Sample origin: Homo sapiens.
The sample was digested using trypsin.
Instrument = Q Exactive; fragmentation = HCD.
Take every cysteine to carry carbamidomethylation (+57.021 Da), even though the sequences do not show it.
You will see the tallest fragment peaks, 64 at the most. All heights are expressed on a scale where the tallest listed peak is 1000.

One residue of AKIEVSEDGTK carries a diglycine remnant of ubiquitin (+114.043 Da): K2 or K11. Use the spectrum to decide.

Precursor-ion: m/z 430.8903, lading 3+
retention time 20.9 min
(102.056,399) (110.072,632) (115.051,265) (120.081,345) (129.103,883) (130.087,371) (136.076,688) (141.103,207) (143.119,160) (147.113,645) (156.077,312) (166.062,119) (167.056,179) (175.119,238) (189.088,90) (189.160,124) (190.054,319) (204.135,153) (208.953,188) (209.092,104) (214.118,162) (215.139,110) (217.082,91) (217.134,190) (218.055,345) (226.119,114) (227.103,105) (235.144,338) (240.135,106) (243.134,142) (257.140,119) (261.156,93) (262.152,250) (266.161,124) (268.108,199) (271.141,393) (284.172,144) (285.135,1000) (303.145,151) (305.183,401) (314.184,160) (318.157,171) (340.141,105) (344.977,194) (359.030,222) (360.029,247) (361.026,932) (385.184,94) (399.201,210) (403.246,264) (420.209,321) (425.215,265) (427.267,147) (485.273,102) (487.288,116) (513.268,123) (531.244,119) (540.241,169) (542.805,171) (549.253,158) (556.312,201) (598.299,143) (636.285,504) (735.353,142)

The modification is placed on K2, which gives AK(+114.04)IEVSEDGTK. Compatible with y1 at 147.113, y3 at 305.183 and y6 at 636.285: K2. Not compatible: K11.

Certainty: 0.99
Peaks accounted for:
- imm(E), 102.056
- y1-H2O, 129.103
- y1-NH3, 130.087
- y1, 147.113
- y3, 305.183
- b2, 314.184
- y4, 420.209
- parent-NH3³⁺, 425.215
- b3, 427.267
- int K(+114.04)IE, 485.273
- y5-H2O, 531.244
- y5, 549.253
- b4, 556.312
- y6, 636.285
- y7, 735.353